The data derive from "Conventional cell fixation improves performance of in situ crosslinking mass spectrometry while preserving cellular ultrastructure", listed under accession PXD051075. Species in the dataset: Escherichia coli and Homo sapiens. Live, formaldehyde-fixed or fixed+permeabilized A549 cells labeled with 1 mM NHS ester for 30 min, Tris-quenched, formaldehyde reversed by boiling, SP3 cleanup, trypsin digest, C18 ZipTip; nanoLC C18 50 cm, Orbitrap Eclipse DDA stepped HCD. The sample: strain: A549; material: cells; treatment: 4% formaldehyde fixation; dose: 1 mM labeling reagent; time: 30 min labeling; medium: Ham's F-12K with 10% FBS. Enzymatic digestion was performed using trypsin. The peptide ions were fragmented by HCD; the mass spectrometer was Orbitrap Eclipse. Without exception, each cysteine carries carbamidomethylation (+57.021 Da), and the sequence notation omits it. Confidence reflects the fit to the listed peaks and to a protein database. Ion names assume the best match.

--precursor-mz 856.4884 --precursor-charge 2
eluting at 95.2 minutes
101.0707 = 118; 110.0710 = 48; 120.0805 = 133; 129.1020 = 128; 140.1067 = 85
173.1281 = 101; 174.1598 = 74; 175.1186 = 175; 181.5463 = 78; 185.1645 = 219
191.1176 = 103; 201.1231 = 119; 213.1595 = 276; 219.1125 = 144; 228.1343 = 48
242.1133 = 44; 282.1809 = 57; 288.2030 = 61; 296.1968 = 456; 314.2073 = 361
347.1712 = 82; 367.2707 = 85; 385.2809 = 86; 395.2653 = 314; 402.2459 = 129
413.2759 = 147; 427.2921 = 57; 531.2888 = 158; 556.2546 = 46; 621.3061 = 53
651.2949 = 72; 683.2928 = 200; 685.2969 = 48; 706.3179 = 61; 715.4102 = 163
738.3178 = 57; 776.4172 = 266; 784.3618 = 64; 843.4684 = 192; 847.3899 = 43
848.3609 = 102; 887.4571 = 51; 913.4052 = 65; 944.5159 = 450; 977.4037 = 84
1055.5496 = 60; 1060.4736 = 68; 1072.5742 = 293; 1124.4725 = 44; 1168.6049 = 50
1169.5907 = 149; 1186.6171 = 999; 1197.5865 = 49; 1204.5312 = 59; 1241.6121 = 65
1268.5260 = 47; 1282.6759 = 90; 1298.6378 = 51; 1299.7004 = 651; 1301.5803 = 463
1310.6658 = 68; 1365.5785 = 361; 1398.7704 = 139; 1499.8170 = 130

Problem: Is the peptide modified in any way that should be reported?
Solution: Yes. What should be reported: propionylation on K10.

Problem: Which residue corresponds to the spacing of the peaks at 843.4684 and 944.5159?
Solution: Peak-to-peak difference 101.0475; matches threonine (T), residue mass 101.0477.

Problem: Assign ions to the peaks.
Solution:
175.1186 y1
288.2030 y2
402.2459 y3
531.2888 y4
715.4102 y5
843.4684 y6
944.5159 y7
1072.5742 y8
1186.6171 y9
1299.7004 y10
1398.7704 y11
1499.8170 y12
213.1595 b2
314.2073 b3
413.2759 b4
1055.5496 y8-NH3
1168.6049 y9-H2O
1169.5907 y9-NH3
1282.6759 y10-NH3
296.1968 b3-H2O
395.2653 b4-H2O
185.1645 a2
385.2809 a4
173.1281 TV-CO internal
201.1231 TV internal
228.1343 IN internal
427.2921 LTVI internal
101.0707 Imm-Q

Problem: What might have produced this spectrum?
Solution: VLTVINQTQK[Propionyl]ENLR
Confidence: 90%